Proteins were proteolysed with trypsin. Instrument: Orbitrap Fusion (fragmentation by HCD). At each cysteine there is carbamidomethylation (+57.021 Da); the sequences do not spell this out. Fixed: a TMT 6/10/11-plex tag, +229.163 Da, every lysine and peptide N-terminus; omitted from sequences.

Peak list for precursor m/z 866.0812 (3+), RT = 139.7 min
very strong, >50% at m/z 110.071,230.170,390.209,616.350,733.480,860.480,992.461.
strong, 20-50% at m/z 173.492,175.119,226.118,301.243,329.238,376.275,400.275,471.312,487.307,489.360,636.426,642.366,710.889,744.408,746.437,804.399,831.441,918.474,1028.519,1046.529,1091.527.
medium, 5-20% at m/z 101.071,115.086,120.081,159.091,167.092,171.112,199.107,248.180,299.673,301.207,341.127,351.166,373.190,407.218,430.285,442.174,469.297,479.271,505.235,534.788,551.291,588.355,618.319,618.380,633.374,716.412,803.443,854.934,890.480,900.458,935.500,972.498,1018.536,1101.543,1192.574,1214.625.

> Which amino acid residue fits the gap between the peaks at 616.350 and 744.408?
gap=128.058; residue=glutamine (Q); residue mass=128.059

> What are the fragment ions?
175.119: y1 +R; 390.209: y4 +AGS; 505.235: y5 +D; 618.319: y6 +I; 804.399: y7 +W; 992.461: y9 +GM; 1091.527: y10 +V; 1192.574: y11 +T; 329.238: b1 +V; 400.275: b2 +A; 487.307: b3 +S; 616.350: b4 +E; 744.408: b5 +Q; 831.441: b6 +S; 918.474: b7 +S; 1046.529: b8 +Q; 469.297: b3-H2O; 900.458: b7-H2O; 1028.519: b8-H2O; 301.243: a1; 588.355: a4; 716.412: a5; 803.443: a6; 890.480: a7; 1018.536: a8; 171.112: PT-CO internal; 199.107: PT internal; 226.118: QP internal; 101.071: Imm-Q; 159.091: Imm-W; 230.170: cleaved tag

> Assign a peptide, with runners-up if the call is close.
VASEQSSQPTCTVGMWIDAGSR 99%

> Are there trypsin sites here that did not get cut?
Missed sites: 0.

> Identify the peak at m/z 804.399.
The ion y7 gives the peak at m/z 804.399; it corresponds to the last 7 residues (WIDAGSR), charge 1+.

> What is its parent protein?
Cytochrome b-c1 complex subunit 1, mitochondrial (UQCRC1, A0A8D1YHY6), residues 60 to 81.

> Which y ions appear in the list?
y1, y4, y5, y6, y7, y9, y10 and y11.